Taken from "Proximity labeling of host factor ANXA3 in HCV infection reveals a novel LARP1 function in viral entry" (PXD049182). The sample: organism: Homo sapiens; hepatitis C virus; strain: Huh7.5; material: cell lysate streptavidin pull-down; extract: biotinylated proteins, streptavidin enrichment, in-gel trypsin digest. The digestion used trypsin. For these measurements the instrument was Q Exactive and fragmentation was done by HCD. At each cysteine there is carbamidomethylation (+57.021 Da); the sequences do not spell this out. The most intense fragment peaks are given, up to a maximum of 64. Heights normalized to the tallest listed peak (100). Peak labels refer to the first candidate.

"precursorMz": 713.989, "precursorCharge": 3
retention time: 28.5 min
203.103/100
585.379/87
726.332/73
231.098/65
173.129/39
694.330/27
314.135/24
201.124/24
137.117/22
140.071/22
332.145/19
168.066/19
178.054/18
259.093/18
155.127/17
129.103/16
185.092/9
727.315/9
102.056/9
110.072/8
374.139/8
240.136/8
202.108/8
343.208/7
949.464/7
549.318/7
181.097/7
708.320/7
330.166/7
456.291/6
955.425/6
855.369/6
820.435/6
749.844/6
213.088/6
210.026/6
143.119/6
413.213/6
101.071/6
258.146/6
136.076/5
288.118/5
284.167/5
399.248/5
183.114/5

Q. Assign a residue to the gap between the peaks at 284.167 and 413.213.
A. The gap amounts to 129.046; the matching residue is glutamate (E) at residue mass 129.043.

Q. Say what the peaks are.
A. 203.10: a2, 726.33: y12^2+, 231.10: b2, 173.13: internal TV-CO, 694.33: y12-CH4SO^2+, 314.14: b3-H2O, 201.12: internal TV, 137.12: y1-H2O, 332.15: b3, 259.09: internal EE, 155.13: y1, 102.06: immonium E, 374.14: internal EPM[+15.9949], 949.46: y8, 549.32: y4, 708.32: precursor-NH3^3+, 330.17: internal ETV, 955.43: y16^2+, 855.37: y14^2+, 820.44: y7, 213.09: b2-H2O, 413.21: y3, 284.17: y2, 183.11: internal TV-H2O

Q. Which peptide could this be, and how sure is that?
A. TETVEEPM[+15.9949]EEEEAAK[+8.0142]EEK[+8.0142]
Confidence: 99%
Other possibilities: none

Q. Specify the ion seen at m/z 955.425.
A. Assignment for m/z 955.425: y16^2+, i.e. the last 16 residues (TVEEPMEEEEAAKEEK), charge 2+.